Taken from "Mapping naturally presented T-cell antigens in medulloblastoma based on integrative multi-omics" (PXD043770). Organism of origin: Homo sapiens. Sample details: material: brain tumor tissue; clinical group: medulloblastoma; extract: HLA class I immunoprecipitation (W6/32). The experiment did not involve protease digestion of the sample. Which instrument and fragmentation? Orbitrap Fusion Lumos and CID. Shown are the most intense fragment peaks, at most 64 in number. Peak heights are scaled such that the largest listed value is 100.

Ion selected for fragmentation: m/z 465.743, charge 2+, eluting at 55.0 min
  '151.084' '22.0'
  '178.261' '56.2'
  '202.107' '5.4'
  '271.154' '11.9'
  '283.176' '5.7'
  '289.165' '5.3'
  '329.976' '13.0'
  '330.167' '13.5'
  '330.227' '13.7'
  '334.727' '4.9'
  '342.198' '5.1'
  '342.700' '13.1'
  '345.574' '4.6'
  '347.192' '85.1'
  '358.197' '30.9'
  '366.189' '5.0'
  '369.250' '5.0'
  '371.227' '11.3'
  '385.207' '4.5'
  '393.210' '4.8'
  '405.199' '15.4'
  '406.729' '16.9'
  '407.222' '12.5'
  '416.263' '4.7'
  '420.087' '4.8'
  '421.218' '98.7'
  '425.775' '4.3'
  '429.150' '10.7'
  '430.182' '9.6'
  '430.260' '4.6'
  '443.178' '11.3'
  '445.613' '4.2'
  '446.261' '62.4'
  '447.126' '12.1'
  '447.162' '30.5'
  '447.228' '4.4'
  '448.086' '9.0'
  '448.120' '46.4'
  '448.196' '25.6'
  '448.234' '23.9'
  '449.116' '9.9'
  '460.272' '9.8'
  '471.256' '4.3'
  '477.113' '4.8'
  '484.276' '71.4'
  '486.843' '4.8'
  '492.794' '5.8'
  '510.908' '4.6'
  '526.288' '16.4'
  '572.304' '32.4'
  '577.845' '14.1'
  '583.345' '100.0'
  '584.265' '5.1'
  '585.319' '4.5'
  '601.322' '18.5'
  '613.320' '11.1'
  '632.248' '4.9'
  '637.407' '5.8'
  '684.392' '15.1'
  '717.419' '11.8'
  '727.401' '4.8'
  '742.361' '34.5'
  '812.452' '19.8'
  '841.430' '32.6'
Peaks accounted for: [(405.199, "y4"), (601.322, "y6 +PV"), (330.167, "b3 +SEL"), (526.288, "b5 +PV"), (613.320, "b6 +S"), (742.361, "b7 +E"), (841.430, "b8 +V")]
Peptide call: SELPVSEVA
Probability correct: 90%
PTMs: none
Chemical formula: C40H67N9O16
Monoisotopic mass: 929.4706 Da
Explained intensity: 12%
Backbone bonds with an ion: 5 of 8
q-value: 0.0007
Source protein: Calcium-transporting ATPase type 2C member 1 (ATP2C1, P98194)
Taxon: Homo sapiens
Precursor neutral mass: 929.471 Da
Further peaks fit a co-eluting peptide: VVDAVVTQV/2 at m/z 465.27, with y3 347.192, b4 385.207, y4 446.261, b5 484.276, b6 583.345, b7 684.392, b8 812.452